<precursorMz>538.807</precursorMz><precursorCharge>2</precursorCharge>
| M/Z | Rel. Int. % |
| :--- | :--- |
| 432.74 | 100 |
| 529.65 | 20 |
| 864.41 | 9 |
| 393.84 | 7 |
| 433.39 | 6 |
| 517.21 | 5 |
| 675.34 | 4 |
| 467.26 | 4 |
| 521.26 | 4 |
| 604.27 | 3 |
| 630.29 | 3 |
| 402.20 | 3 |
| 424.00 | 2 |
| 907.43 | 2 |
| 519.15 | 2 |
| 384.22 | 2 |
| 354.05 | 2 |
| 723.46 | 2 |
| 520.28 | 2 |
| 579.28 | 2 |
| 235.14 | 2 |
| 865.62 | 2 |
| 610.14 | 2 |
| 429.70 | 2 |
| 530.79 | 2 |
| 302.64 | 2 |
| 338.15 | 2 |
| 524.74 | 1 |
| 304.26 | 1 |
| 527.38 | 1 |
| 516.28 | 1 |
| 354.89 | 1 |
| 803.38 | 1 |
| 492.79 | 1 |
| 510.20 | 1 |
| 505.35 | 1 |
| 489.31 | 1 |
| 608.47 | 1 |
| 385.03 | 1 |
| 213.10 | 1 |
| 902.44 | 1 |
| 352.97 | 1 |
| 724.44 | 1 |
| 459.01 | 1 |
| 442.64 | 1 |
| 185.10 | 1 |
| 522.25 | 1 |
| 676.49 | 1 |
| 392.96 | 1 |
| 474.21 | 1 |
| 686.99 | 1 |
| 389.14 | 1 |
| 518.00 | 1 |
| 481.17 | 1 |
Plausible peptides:
- VIPHINMPR: high
Modified residues: none
Molecular formula: C48H81N15O11S
Intensity explained: 60%
Bonds covered: 3 of 8
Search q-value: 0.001
Order taken from the database: V1-I2, P3-H4, N6-R9
Marked peaks: 432.74 is y7^2; 517.21 is y4; 529.65 is p-H2O^2; 630.29 is y5; 864.41 is y7

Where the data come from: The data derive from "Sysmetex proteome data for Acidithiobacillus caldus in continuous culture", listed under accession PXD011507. Taxon: Acidithiobacillus caldus. Experimental condition: strain: DSM 8584; genome: GCF_000175575.2; setting: axenic continuous culture, 38 °C; medium: Mackintosh basal salt medium with 5 mM potassium tetrathionate, pH 2.0. The enzyme used for digestion was trypsin. Run on LTQ Orbitrap Elite, fragmented with CID. Fragment m/z values are accurate only to about 0.5.